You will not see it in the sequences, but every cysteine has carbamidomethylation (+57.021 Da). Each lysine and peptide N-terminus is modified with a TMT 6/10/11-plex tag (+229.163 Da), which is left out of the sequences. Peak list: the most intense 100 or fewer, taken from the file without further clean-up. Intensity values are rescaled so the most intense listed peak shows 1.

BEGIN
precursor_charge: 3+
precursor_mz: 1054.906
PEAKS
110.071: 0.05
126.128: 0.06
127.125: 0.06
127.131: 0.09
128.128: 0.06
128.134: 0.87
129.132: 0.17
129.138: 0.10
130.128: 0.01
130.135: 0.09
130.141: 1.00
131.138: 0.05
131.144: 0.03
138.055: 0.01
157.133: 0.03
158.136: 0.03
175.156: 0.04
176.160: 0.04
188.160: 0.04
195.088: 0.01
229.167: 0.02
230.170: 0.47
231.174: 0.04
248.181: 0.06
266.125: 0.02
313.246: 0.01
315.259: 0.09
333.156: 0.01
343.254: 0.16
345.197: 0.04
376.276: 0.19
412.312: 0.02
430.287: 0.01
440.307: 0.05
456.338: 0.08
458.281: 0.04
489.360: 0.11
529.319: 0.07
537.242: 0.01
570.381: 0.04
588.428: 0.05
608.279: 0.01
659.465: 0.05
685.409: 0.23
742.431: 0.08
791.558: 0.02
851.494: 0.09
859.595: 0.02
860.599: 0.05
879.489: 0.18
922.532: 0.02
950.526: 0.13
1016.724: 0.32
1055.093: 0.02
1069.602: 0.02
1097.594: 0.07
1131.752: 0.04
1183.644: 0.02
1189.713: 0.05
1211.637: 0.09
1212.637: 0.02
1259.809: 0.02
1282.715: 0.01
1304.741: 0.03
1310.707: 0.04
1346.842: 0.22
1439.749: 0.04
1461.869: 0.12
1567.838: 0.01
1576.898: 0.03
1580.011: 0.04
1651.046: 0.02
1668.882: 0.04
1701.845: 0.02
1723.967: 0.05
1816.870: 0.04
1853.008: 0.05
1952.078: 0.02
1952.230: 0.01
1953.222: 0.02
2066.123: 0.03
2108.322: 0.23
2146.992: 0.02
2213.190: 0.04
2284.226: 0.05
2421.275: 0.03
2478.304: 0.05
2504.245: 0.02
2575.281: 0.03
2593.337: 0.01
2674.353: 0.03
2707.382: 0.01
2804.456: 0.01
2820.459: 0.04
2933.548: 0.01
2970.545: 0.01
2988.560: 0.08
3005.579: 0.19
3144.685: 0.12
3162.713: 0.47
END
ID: ILNN[+0.9840]GHAFNVEFDDSQDKAVLK (confident)
Intensity explained: 81%
Protein: Carbonic anhydrase 2 (CA2, P00918)
Protein positions: 59-80
Species: Homo sapiens
Neutral mass: 3161.696 Da
Stretches of unproven order: none
Marked peaks: 130.141 (reporter ion), 128.134 (reporter ion), 3162.713 (precursor), 230.170 (intact tag), 1016.724 (y5), 685.409 (b4), 1346.842 (y8), 376.276 (y1), 879.489 (b6), 129.132 (reporter ion), 343.254 (b1), 950.526 (b7), 1461.869 (y9), 489.360 (y2), 129.138 (reporter ion), 130.135 (reporter ion), 851.494 (a6), 315.259 (a1), 127.131 (reporter ion), 1211.637 (b9), 742.431 (b5), 456.338 (b2), 1097.594 (b8), 126.128 (reporter ion), 128.128 (reporter ion), 127.125 (reporter ion), 659.465 (y4), 110.071 (H immonium), 2478.304 (y18), 2284.226 (y16), 588.428 (y3), 131.138 (reporter ion), 1723.967 (y11), 1853.008 (y12), 1310.707 (b10), 2213.190 (y15), 1439.749 (b11), 1816.870 (b14), 570.381 (b3), 1131.752 (y6), 2820.459 (y21), 231.174 (intact tag isotope), 131.144 (reporter ion), 1576.898 (y10), 2421.275 (y17), 2066.123 (y14), 2674.353 (b20), 2575.281 (b19), 922.532 (a7), 2504.245 (b18), 1701.845 (b13), 1259.809 (y7), 1212.637 (b9 isotope), 2146.992 (b17), 1952.078 (y13), 266.125 (int(GHA)), 1069.602 (a8), 1183.644 (a9), 1282.715 (a10), 195.088 (int(GH)), 2707.382 (y20), 2593.337 (y19), 130.128 (reporter ion), 333.156 (int(AFN))

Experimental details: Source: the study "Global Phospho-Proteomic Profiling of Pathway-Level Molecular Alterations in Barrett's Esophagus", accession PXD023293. The sample analysed here came from Homo sapiens. The sample: material: esophageal biopsy; multiplexed: Barrett's esophagus, paired adjacent normal and non-Barrett's control biopsies. The protein sample was treated with trypsin for digestion. Run on Q Exactive HF-X. Fragment m/z values are singly charged equivalents where a charge could be assigned, and as recorded otherwise.